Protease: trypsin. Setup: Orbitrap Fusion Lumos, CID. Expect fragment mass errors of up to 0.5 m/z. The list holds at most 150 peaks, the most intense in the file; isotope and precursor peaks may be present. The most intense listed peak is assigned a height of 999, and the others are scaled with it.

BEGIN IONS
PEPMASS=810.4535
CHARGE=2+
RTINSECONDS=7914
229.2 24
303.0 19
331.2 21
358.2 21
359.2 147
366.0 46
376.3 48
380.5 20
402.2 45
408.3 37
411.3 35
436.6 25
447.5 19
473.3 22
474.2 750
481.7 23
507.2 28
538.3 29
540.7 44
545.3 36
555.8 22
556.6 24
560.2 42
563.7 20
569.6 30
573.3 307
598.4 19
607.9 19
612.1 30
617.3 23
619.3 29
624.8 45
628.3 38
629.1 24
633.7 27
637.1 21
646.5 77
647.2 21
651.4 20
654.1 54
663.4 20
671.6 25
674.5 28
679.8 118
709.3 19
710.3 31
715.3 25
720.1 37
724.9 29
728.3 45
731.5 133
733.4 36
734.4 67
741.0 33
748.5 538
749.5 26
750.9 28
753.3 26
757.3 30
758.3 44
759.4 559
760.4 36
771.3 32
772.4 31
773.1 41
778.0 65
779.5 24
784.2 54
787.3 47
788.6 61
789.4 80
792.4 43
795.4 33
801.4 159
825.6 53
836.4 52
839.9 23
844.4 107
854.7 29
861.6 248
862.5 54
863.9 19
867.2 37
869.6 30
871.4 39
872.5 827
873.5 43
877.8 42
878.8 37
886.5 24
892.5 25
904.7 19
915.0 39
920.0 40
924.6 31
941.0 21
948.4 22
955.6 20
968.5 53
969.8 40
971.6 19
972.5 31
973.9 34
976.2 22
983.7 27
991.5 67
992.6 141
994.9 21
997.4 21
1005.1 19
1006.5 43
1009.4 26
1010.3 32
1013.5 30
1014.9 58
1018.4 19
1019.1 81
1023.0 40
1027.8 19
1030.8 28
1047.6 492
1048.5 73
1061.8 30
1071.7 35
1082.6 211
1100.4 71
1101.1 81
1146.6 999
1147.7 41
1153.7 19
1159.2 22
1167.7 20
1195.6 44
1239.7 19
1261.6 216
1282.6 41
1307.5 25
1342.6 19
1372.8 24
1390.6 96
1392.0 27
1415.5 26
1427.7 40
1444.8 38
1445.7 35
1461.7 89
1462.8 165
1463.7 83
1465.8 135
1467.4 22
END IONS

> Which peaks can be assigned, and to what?
538.3 y4
748.5 y6
861.6 y7
1047.6 y8
1146.6 y9
1261.6 y10
359.2 b1
474.2 b2
573.3 b3
759.4 b4
872.5 b5
1082.6 b7
1195.6 b8
1282.6 b9
331.2 a1
545.3 a3
731.5 a4 or y6-NH3
844.4 y7-NH3 or a5
801.4 precursor-H2O^2
749.5 y6 isotope
760.4 b4 isotope
862.5 y7 isotope
873.5 b5 isotope
1048.5 y8 isotope
1147.7 y9 isotope

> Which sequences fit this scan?
[TMT6plex]-EDVWLPLISYR
Confidence: 99%

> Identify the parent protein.
Cohesin subunit SA-1 (STAG1, Q8WVM7), residues 1039 to 1049.

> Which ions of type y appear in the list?
y4, y6, y7, y8, y9 and y10.